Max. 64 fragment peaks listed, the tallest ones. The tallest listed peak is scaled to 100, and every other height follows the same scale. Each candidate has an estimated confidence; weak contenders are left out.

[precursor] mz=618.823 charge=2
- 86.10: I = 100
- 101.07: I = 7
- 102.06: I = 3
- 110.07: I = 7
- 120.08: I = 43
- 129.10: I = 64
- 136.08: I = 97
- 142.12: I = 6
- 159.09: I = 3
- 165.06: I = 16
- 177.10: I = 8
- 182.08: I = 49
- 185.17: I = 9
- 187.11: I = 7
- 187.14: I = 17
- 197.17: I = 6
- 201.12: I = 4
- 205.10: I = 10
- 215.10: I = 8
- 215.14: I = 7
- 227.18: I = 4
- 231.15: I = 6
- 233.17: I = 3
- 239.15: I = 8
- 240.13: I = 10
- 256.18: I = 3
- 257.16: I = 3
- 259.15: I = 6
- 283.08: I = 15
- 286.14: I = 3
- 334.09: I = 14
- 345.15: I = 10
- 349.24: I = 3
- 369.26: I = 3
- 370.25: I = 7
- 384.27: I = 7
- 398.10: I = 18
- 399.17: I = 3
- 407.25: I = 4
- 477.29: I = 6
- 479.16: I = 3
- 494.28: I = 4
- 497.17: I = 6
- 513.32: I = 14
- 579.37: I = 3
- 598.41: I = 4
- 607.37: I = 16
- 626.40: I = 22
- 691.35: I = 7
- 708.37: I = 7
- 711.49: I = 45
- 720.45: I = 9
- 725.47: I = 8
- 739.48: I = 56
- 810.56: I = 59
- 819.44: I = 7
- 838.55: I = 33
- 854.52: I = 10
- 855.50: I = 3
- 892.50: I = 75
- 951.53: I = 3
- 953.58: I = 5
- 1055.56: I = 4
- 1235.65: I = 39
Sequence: RLHSLLGDYY
Est. probability: 0.99
Modifications: none
Elemental formula: C57H85N15O16
Monoisotopic mass: 1235.6299 Da
Intensity explained: 36%
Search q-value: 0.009
Source protein: Eukaryotic translation initiation factor 3 subunit L (EIF3L, Q9Y262)
Protein's organism: Homo sapiens
Observed mass: 1235.631 Da
Residues the ladder does not order: R1-H3, G7-D8
Fragment matches: Imm-L/I (86.10) | Imm-H (110.07) | Imm-Y (136.08) | y(1) (182.08) | internal LGD (286.14) | y(2) (345.15) | b(3) (407.25) | b(4) (494.28) | a(5) (579.37) | b(5) (607.37) | b(6) (720.45) | b(8) (892.50) | b(9) (1055.56)

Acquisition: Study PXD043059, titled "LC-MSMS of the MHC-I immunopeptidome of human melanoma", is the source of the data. Source organism: Homo sapiens. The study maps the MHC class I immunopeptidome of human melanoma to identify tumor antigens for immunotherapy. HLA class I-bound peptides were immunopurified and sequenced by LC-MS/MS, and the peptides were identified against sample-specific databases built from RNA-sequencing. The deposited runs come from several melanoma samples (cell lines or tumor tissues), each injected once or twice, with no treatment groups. Conditions of this sample: extract: MHC class I immunoprecipitated peptides. The experiment did not involve protease digestion of the sample. The experiment used orbitrap as its mass spectrometer.